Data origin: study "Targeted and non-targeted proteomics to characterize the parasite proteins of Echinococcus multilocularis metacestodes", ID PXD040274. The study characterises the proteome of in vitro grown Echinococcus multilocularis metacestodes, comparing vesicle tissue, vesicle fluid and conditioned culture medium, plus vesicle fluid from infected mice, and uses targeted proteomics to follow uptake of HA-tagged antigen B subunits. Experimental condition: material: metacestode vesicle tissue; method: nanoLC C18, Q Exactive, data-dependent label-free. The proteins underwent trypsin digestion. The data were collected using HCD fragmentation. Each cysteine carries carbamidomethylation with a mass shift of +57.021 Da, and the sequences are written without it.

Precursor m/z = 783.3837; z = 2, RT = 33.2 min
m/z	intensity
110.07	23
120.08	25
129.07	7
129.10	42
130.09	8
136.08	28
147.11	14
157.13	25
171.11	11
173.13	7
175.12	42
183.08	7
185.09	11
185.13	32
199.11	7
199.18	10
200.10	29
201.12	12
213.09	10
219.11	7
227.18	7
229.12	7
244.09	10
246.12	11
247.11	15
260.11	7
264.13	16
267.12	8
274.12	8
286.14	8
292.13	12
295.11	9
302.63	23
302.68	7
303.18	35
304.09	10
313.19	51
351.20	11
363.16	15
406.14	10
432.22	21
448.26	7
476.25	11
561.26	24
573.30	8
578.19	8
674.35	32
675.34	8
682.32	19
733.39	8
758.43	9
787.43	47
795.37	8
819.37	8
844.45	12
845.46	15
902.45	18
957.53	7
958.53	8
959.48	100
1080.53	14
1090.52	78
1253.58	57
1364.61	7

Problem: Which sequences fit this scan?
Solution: IAQYMGDILEEQR
Conf.: near certain

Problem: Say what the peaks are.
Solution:
| m/z | ion |
|---|---|
| 959.48 | y8 |
| 1090.52 | y9 |
| 1253.58 | y10 |
| 313.19 | b3 |
| 787.43 | y6 |
| 175.12 | y1 |
| 303.18 | y2 |
| 674.35 | y5 |
| 185.13 | b2 |
| 200.10 | int. AQ |
| 136.08 | immonium Y |
| 157.13 | a2 |
| 561.26 | y4 |
| 432.22 | y3 |
| 682.32 | y11-H2O(2+) |
| 902.45 | y7 |
| 264.13 | int. QY-CO |
| 363.16 | int. AQY |
| 201.12 | int. DI-CO |
| 292.13 | int. QY |
| 476.25 | b4 |
| 304.09 | int. MGD |
| 199.18 | int. IL-CO |
| 295.11 | int. YM |
| 267.12 | int. YM-CO |
| 448.26 | a4 |
| 227.18 | int. IL |
| 1364.61 | y11-NH3 |
| 229.12 | int. DI |

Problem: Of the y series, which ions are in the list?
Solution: y1, y2, y3, y4, y5, y6, y7, y8, y9 and y10.

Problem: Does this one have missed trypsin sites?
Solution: No.